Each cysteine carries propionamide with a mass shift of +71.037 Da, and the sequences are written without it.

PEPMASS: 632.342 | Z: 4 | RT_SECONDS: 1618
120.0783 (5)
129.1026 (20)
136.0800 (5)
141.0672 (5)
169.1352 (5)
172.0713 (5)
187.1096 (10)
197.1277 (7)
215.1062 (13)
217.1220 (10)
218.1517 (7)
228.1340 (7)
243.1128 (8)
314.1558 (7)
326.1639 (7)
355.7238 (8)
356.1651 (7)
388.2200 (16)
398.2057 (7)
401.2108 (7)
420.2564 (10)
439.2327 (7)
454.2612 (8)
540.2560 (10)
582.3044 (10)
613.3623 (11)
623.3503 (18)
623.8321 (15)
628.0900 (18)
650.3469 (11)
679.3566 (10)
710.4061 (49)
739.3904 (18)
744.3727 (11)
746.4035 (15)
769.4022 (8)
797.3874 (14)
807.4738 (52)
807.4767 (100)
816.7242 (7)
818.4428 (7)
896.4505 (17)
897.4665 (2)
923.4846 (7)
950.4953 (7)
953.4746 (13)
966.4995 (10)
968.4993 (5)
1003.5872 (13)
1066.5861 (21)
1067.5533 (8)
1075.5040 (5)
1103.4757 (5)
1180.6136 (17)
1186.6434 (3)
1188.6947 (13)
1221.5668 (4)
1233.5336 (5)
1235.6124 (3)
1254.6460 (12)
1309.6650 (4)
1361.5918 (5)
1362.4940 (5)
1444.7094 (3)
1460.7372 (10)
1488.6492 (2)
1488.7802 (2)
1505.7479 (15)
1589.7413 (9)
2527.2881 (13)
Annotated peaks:
y4	388.2200
y6 +PK	613.3623
y7 +P	710.4061
y8 +P	807.4738
y10 +PV	1003.5872
y13 +GGA	1188.6947
y14(2+) +G	623.3503
b2 +DV	215.1062
b7	797.3874
b8 +V	896.4505
b9 +G	953.4746
b10 +L	1066.5861
b11 +N	1180.6136
y1-H2O	129.1026
y2-NH3	217.1220
b11-NH3(2+)	582.3044
b16-H2O	1505.7479
a2	187.1096
a7	769.4022
prec-NH3(4+)	628.0900
internal PV-CO	169.1352
internal GGG	172.0713
internal PV	197.1277
internal LN	228.1340
immonium F	120.0783
Candidate: DVGQLHFVGLNTGGGAPVPPPKPGSK
Conf.: 99%
Could also be: none found
Theoretical neutral mass: 2525.3391 Da; Matched intensity: 48%; Backbone bonds with an ion: 13 of 25; Source protein: Synaptopodin 2-like protein (myoz1a, A0A8C4EC90); Position in protein: 218-243; Protein's organism: Dicentrarchus labrax

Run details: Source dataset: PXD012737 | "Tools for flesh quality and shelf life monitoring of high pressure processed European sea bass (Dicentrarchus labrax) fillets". The sample was sourced from Dicentrarchus labrax. Experimental condition: run type: pooled QC. For digestion, trypsin was used. What were the spectra measured on? TripleTOF 5600.